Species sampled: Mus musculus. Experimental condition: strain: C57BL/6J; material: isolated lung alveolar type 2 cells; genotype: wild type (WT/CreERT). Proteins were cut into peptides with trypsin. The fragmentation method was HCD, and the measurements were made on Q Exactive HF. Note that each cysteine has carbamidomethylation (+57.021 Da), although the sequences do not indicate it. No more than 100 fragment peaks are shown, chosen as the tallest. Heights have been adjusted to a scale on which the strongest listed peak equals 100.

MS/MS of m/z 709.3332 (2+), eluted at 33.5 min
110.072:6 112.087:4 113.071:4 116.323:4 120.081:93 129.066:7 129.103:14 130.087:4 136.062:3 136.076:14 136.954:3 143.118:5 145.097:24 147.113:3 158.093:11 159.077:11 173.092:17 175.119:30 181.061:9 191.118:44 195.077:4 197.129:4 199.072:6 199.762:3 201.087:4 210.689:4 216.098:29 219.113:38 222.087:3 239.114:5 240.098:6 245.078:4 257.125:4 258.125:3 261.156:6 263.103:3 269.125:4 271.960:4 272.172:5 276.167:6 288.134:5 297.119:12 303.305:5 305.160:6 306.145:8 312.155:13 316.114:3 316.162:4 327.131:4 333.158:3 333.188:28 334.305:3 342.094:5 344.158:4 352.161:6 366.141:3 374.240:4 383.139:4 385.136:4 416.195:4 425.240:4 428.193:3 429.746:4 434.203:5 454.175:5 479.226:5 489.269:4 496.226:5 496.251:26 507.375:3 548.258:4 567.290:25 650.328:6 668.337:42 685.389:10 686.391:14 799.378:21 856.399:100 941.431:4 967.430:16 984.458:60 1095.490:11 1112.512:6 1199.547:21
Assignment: FASQQGMTAYGTR (99%)
Calculated mass: 1416.6456 Da
Precursor mass error: +4.4 ppm
Explained intensity: 73%
Bond coverage: 11 of 12
Observed mass: 1416.652 Da
Ion assignments:
  112.087 immonium R-17
  120.081 immonium F
  136.076 immonium Y
  145.097 internal TA-28
  158.093 y1-17
  159.077 internal AS
  173.092 internal TA
  175.119 y1
  191.118 a2
  216.098 internal SQ
  219.113 b2
  257.125 internal QQ
  276.167 y2
  288.134 b3-18
  306.145 b3
  316.162 y3-17
  333.188 y3
  344.158 internal SQQ
  416.195 b4-18
  434.203 b4
  479.226 y4-17
  496.251 y4
  567.290 y5
  650.328 y6-18
  668.337 y6
  799.378 y7
  856.399 y8
  967.430 y9-17
  984.458 y9
  1095.490 y10-17
  1112.512 y10
  1199.547 y11